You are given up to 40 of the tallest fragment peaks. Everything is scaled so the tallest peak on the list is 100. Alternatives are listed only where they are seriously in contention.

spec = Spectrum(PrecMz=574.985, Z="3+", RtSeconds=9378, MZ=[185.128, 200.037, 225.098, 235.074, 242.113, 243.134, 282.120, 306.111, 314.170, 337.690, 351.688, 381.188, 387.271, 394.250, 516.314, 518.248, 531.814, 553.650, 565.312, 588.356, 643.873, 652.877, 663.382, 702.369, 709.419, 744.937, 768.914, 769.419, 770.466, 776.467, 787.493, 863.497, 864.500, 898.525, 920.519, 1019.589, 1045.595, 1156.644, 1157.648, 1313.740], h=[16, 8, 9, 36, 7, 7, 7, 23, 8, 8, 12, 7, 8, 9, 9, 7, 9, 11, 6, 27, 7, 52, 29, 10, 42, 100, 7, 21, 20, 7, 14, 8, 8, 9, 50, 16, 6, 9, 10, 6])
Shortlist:
1) SM[+15.9949]AIELFQPFVIRR: 90%
Calculated mass: 1721.9287 Da | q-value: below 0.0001 | Source protein: DNA-directed RNA polymerase subunit beta' (rpoC, Q8KG14) | Location: 410-423 | Stretches of unproven order: S1-M2, F7-Q8, P9-R14
Interpreted peaks: 744.937 -> y12 2+; 652.877 -> y10 2+; 709.419 -> y11 2+; 235.074 -> b2; 588.356 -> y9 2+; 306.111 -> b3; 770.466 -> y6-NH3; 185.128 -> AI internal; 787.493 -> y6; 553.650 -> p-CH4SO 3+; 898.525 -> y7-NH3; 531.814 -> y8 2+; 394.250 -> y6 2+; 314.170 -> AIE internal; 243.134 -> IE internal; 242.113 -> b3-CH4SO; 643.873 -> y10-H2O 2+; 1045.595 -> y8-NH3

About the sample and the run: Species sampled: Chlorobaculum tepidum TLS. The sample: material: whole cell lysate; time: 40 hours post incubation. Digested with trypsin. Fragmentation mode: HCD.